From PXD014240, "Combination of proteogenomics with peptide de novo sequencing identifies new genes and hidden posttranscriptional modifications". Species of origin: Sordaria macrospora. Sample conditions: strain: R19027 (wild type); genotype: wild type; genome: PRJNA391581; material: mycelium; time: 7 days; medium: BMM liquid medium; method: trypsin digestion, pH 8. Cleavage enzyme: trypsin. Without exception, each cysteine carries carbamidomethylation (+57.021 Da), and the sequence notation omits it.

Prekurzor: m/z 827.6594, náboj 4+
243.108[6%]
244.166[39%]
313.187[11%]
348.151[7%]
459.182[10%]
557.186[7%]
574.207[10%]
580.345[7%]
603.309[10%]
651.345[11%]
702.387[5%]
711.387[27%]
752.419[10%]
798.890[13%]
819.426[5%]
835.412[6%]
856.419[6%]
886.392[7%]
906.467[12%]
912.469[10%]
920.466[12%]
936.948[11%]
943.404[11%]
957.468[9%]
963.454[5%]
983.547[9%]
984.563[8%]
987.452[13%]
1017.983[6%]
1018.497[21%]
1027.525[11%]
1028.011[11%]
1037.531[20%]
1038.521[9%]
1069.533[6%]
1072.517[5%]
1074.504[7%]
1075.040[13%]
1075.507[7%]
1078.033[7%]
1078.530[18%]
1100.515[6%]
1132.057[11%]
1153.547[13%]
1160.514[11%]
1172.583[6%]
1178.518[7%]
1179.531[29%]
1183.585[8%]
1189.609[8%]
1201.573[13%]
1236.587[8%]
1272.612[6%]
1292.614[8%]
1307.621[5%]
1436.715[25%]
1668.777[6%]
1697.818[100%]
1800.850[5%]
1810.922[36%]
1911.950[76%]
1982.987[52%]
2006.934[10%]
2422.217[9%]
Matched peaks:
243.108,int NQ
244.166,y2
313.187,int PSK
459.182,b4
557.186,b5-NH3
574.207,b5
580.345,int PSKGPI
711.387,y6
798.890,y13^2
856.419,b17^2
886.392,b8
943.404,b9
1018.497,y18-H2O^2
1027.525,y18^2
1069.533,y19-NH3^2
1078.033,y19^2
1153.547,b11
1183.585,y10
1236.587,b12-H2O
1307.621,b13-H2O
1436.715,y12
1697.818,y14
1810.922,y15
1911.950,y16
1982.987,y17
2422.217,y22
Best match: DTNQDPSKGPITAATITCPRPNFNPPSWPK
Confidence in the match: high
Close rivals: -
Formula: C145H223N41O46S; Calculated mass: 3306.6092 Da; Precursor mass error: -0.2 ppm; Share of listed intensity explained: 59%; Backbone bonds with an ion: 15 of 29; Protein: WSC domain-containing protein (SMACR_06718, A0A8S8ZFI5); Neutral mass: 3306.608 Da; Stretches of unproven order: D1-Q4, P6-K8, P10-I11, P19-R20, P21-N24, P25-W28, P29-K30